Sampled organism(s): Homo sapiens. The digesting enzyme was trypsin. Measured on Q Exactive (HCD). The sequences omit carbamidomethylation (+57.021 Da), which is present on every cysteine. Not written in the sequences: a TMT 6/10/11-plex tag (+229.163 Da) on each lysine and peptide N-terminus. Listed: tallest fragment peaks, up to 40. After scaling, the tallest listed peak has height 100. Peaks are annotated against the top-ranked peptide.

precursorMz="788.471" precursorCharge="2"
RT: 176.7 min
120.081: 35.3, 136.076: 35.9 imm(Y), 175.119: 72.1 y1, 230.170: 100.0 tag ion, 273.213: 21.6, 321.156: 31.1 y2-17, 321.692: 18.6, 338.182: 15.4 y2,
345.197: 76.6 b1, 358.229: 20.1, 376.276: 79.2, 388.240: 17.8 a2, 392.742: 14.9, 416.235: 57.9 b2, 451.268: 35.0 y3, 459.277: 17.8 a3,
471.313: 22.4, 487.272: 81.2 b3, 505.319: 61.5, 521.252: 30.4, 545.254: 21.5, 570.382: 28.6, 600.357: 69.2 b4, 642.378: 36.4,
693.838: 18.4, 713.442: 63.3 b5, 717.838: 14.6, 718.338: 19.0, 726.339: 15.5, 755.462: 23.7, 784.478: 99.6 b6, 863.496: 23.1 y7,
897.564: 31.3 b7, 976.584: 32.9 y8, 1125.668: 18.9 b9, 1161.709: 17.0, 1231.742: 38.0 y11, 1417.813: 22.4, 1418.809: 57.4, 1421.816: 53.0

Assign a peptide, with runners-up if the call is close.
DAAILAIVEIYR
Est. probability: 99%